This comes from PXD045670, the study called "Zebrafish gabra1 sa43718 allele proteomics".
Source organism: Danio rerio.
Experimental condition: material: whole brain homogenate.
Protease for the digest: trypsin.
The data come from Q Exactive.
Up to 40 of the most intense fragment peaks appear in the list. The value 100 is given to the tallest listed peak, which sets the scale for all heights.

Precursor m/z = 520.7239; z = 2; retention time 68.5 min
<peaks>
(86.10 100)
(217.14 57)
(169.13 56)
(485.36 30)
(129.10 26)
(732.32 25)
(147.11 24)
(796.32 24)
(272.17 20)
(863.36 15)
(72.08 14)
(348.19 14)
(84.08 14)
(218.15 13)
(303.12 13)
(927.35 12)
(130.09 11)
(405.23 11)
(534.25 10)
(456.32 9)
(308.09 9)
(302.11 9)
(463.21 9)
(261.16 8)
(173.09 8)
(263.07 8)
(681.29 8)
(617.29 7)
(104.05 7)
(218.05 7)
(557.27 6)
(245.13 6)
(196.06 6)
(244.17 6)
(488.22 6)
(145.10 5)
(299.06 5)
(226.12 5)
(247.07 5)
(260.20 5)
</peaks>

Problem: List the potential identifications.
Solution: IMDM(ox)ADSNK (prob. 99%)

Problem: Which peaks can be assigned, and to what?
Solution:
84.08  imm K-NH3
86.10  imm L/I
104.05  imm M
129.10  y1-H2O
130.09  y1-NH3
147.11  y1
217.14  a2
245.13  b2
247.07  internal MD
261.16  y2
263.07  internal DM(ox)
348.19  y3
463.21  y4
534.25  y5
617.29  y6-CH4SO
681.29  y6
732.32  y7-CH4SO
796.32  y7
863.36  y8-CH4SO
927.35  y8

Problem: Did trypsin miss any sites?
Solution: None.

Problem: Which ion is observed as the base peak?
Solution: What appears at m/z 86.10 is imm L/I, namely the immonium ion of leucine or isoleucine.

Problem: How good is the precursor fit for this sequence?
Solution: The theoretical m/z is 520.7230, which gives an error of +1.7 ppm.